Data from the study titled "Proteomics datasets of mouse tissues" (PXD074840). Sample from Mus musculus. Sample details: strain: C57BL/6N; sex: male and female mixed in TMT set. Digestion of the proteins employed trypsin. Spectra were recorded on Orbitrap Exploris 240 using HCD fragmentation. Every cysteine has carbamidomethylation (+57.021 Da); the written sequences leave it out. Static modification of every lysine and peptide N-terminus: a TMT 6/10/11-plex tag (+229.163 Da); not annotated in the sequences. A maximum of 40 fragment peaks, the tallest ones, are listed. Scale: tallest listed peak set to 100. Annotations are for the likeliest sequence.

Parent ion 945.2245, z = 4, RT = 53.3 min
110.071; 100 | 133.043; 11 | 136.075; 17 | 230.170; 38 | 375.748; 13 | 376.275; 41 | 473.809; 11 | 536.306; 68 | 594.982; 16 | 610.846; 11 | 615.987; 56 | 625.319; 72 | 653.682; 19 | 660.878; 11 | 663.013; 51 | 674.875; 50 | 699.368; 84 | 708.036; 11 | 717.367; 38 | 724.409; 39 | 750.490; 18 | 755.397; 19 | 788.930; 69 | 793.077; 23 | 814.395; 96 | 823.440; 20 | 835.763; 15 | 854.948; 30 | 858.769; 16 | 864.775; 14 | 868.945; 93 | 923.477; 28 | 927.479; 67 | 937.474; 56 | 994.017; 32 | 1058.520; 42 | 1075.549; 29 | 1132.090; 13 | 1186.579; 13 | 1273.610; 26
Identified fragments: 376.275 [y(1) +K], 536.306 [y(2) +C], 699.368 [y(3) +Y], 814.395 [y(4) +D], 927.479 [y(5) +L], 1058.520 [y(6) +M], 1186.579 [y(7) +Q], 1273.610 [y(8) +S], 750.490 [b(2) +YK], 375.748 [b(2) 2+], 473.809 [b(4) 2+ +PV], 610.846 [b(6) 2+ +CN], 674.875 [b(7) 2+ +Q], 724.409 [b(8) 2+ +V], 788.930 [b(9) 2+ +E], 868.945 [b(10) 2+ +C], 937.474 [b(11) 2+ +H], 625.319 [b(11) 3+], 994.017 [b(12) 2+ +L], 663.013 [b(12) 3+], 1075.549 [b(13) 2+ +Y], 717.367 [b(13) 3+], 1132.090 [b(14) 2+ +L], 793.077 [b(15) 3+ +N], 835.763 [b(16) 3+ +Q], 864.775 [b(17) 3+ +S], 110.071 [Imm-H], 133.043 [Imm-C(cam)], 136.075 [Imm-Y], 230.170 [tag ion]
Call: YKPVCNQVECHLYLNQSQMLDYCK
Confidence: 0.99
Mods: only the fixed ones; Theoretical neutral mass: 3776.8756 Da; Backbone bonds with an ion: 20 of 23; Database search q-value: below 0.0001; Source protein: 3-alpha-hydroxysteroid dehydrogenase type 1 (Akr1c14, Q91WT7); Protein positions: 184-207; Precursor neutral mass: 3776.869 Da; Residues the ladder does not order: Y1-K2, P3-V4, C5-N6